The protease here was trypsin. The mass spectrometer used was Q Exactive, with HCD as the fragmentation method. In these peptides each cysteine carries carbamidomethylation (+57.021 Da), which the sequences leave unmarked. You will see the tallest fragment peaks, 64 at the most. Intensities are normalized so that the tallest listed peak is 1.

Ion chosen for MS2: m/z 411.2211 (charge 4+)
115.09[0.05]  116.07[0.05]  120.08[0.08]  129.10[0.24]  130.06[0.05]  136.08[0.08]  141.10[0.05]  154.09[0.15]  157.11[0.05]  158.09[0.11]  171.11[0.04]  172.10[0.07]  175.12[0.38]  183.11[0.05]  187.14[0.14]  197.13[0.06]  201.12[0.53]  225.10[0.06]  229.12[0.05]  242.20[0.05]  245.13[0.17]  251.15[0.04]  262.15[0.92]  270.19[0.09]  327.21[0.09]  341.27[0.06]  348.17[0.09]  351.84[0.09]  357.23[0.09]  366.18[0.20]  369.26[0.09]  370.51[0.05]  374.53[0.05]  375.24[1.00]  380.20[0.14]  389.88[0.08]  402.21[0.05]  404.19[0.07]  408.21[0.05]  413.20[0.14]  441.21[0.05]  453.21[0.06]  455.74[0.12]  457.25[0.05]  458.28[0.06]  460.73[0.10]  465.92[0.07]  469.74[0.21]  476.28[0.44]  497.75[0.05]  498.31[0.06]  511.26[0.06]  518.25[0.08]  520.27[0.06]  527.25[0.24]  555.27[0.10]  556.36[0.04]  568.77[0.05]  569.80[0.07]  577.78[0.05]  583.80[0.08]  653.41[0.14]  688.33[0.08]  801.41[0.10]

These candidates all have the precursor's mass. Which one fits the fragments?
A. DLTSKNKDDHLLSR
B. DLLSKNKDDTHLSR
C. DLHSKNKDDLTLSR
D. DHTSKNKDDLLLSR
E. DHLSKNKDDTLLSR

C: DLHSKNKDDLTLSR. Counting the matched b and y ions gives 5 for A, 4 for B, 11 for C, 4 for D and 9 for E.

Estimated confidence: 0.99
Peaks accounted for: 157.11 y1-H2O, 158.09 y1-NH3, 175.12 y1, 201.12 a2, 225.10 internal-HS, 229.12 b2, 245.13 y2-NH3, 251.15 internal-LH, 262.15 y2, 348.17 b3-H2O, 351.84 b9^3, 357.23 y3-H2O, 366.18 b3, 375.24 y3, 453.21 b4, 458.28 y4-H2O, 460.73 b8-H2O^2, 469.74 b8^2, 476.28 y4, 518.25 b9-H2O^2, 527.25 b9^2, 583.80 b10^2, 801.41 y7-H2O